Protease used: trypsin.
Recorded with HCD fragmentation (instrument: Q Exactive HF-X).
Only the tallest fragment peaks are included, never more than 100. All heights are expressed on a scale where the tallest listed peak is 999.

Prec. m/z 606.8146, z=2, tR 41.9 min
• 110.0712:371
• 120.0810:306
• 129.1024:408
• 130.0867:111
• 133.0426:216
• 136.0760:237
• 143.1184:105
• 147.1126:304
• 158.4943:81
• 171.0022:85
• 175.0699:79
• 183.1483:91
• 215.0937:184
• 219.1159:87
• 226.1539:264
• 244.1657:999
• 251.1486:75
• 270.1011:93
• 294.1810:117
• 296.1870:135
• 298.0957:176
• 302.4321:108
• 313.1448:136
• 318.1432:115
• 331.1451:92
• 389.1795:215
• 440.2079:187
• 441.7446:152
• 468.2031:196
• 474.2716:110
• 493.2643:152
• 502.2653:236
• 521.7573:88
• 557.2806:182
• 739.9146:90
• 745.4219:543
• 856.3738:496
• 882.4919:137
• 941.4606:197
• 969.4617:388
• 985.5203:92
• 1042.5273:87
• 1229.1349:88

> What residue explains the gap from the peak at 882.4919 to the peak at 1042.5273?
The gap equals 160.0354 and corresponds to cysteine (C) with carbamidomethylation, which has a residue mass of 160.0306.

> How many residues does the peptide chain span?
It contains 11 residues.

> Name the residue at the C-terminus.
That is lysine (K).

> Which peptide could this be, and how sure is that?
{"VAC[Carbamidomethyl]HPGYALPK": "99%"}

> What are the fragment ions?
y2+ = 244.1657, y7+ = 745.4219, b8+ = 856.3738, y1-H2O+ = 129.1024, b9+ = 969.4617, imm H = 110.0712, y1+ = 147.1126, y2-H2O+ = 226.1539, imm Y = 136.0760, internal-PGYAL = 502.2653, imm C(cam) = 133.0426, internal-PGYA = 389.1795, a9+ = 941.4606, b4+ = 468.2031, a4+ = 440.2079, y10++ = 557.2806, internal-C[Carbamidomethyl]H = 298.0957, y8++ = 441.7446, y8+ = 882.4919, internal-PGY = 318.1432, y1-NH3+ = 130.0867, a2+ = 143.1184, internal-C[Carbamidomethyl]H-CO = 270.1011, b3+ = 331.1451, y9++ = 521.7573, y9+ = 1042.5273

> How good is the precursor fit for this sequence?
Theoretical m/z = 606.8133, thus error = +2.1 ppm.

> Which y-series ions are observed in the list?
y1, y2, y7, y8, y9 and y10.

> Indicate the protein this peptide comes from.
Complement factor H (CFH, P08603), residues 414 to 424.